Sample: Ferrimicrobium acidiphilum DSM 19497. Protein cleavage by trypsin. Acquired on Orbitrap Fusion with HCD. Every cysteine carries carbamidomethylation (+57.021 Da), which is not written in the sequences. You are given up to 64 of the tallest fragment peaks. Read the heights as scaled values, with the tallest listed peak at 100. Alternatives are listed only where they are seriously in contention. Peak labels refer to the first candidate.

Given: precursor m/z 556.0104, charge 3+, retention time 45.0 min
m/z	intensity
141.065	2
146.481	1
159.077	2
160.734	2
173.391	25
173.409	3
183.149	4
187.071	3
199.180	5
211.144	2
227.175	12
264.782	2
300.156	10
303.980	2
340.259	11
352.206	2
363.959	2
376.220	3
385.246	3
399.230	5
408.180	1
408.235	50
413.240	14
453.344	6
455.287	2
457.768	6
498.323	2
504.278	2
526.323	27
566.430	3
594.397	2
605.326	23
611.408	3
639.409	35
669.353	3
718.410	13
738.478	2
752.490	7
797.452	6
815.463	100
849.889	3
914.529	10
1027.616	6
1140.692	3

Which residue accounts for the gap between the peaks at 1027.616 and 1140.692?
The interval measures 113.076 and matches leucine or isoleucine (L/I), residue mass 113.084.

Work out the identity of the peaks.
| m/z | ion |
|---|---|
| 815.46 | y7 |
| 408.24 | y7^2 |
| 639.41 | b6 |
| 526.32 | b5 |
| 605.33 | y5 |
| 413.24 | b4 |
| 718.41 | y6 |
| 227.18 | II internal |
| 340.26 | III internal |
| 914.53 | y8 |
| 300.16 | b3 |
| 752.49 | b7 |
| 797.45 | y7-H2O |
| 457.77 | y8^2 |
| 453.34 | IIIL internal |
| 1027.62 | y9 |
| 199.18 | II-CO internal |
| 399.23 | y7-H2O^2 |
| 183.15 | PL-CO internal |
| 385.25 | a4 |
| 1140.69 | y10 |
| 376.22 | y3 |
| 187.07 | b2 |
| 669.35 | PLTQQT internal |
| 455.29 | DIII internal |
| 211.14 | PL internal |
| 159.08 | a2 |
| 504.28 | y4 |

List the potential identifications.
ADIIILIVPLTQQTK
Probability: 99%

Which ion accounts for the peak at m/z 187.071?
Assignment for m/z 187.071: b2, i.e. the first 2 residues (AD), charge 1+.

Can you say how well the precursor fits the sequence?
That is an error of +1.0 ppm, since the calculated m/z is 556.0098.